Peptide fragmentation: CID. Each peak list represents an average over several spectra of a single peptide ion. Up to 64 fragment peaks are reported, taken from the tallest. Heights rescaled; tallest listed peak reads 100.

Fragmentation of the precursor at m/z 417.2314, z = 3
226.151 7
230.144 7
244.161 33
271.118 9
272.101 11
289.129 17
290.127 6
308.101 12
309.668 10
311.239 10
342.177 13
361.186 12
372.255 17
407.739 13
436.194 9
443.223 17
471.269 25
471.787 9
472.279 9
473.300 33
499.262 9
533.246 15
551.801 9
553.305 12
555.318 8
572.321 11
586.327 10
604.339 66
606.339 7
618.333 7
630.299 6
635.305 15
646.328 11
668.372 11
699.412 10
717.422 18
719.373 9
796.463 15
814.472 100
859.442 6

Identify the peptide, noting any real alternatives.
FC[Carbamidomethyl]KPIMTKPK, secure, 99%

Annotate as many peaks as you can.
244.161 -> y(2)+, 372.255 -> y(3)+, 473.300 -> y(4)+, 604.339 -> y(5)+, 717.422 -> y(6)+, 814.472 -> y(7)+, 407.739 -> y(7)++, 471.787 -> y(8)++, 551.801 -> y(9)++, 308.101 -> b(2)+, 436.194 -> b(3)+, 533.246 -> b(4)+, 646.328 -> b(5)+, 226.151 -> y(2)-H2O+, 586.327 -> y(5)-H2O+, 699.412 -> y(6)-H2O+, 796.463 -> y(7)-H2O+, 618.333 -> a(5)+, 230.144 -> TK internal, 289.129 -> C[Carbamidomethyl]K internal, 342.177 -> PIM internal, 361.186 -> MTK internal, 443.223 -> PIMT internal, 499.262 -> C[Carbamidomethyl]KPI internal, 668.372 -> PIMTKP internal, 290.127 -> C[Carbamidomethyl]K internal iso1

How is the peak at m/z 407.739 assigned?
At m/z 407.739: y(7)++, corresponding to the last 7 residues (PIMTKPK), charge 2+.